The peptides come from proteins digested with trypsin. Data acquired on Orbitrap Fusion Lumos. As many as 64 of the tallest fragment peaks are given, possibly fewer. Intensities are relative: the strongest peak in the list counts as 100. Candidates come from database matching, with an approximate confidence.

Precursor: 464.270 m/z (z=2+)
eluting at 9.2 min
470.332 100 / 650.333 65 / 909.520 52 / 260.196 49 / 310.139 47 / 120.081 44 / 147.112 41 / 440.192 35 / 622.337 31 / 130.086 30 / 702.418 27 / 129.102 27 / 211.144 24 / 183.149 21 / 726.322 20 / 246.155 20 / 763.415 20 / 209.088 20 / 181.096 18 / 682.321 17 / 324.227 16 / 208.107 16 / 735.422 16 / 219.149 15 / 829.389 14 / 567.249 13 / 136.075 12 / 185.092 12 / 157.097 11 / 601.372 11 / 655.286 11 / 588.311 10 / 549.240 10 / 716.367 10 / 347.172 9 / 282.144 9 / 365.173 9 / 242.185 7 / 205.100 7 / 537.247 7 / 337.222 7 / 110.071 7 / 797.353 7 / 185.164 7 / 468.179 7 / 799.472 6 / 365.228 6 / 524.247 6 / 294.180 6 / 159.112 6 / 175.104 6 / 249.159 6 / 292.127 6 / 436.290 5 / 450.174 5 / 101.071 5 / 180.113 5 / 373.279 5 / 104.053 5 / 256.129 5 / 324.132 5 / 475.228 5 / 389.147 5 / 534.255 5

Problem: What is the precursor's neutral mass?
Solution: 926.525 Da, calculated as (m/z − 1.00728) × 2.

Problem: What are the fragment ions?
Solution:
mz,ion
470.332,y4
650.333,b6-H2O
260.196,y2
310.139,b3-NH3
147.112,y1
440.192,b4-H2O
130.086,y1-NH3
702.418,y6
129.102,y1-H2O
211.144,int PI
183.149,int PI-CO
763.415,b7-H2O
324.227,int PIL
208.107,b2-H2O
601.372,y5
242.185,y2-H2O
537.247,b5-H2O
799.472,y7
101.071,a1
373.279,y3
104.053,immonium M

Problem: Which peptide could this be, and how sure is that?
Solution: QPTMPILK (secure, 99%)